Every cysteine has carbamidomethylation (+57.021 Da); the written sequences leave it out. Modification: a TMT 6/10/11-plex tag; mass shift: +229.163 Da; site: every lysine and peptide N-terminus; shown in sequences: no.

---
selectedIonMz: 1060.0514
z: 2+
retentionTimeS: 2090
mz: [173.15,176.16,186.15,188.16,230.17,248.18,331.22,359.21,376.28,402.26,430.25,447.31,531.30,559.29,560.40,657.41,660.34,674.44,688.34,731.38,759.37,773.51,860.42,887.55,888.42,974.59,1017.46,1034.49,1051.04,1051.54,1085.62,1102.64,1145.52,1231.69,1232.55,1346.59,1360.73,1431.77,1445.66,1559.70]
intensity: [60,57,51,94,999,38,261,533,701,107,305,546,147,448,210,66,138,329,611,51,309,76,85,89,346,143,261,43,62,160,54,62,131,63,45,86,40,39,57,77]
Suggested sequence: Q(+0.98)AEEAEEQSNVNLAK, probability 99%
Mods: deamidation on Q1 | Precursor mass error: +1.7 ppm | Share of listed intensity explained: 96%
What each peak is:
cleaved tag 230.17
a1 331.22
b1 359.21
y1 376.28
a2 402.26
b2 430.25
y2 447.31
a3 531.30
b3 559.29
y3 560.40
y4-NH3 657.41
a4 660.34
y4 674.44
b4 688.34
a5 731.38
b5 759.37
y5 773.51
a6 860.42
y6 887.55
b6 888.42
y7 974.59
b7 1017.46
prec-H2O++ 1051.04
prec-NH3++ 1051.54
y8-NH3 1085.62
y8 1102.64
b8 1145.52
y9 1231.69
b9 1232.55
b10 1346.59
y10 1360.73
y11 1431.77
b11 1445.66
b12 1559.70

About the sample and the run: Taxon: Mus musculus. Experimental condition: strain: C57BL/6 background; material: tibialis anterior muscle; health: mixed: healthy and Duchenne muscular dystrophy models; multiplexed genotypes: wild type, mdx, mdx52 (3 mice each); fraction: IEF fraction 17. The peptides come from proteins digested with trypsin. Instrument = Q Exactive; fragmentation = HCD.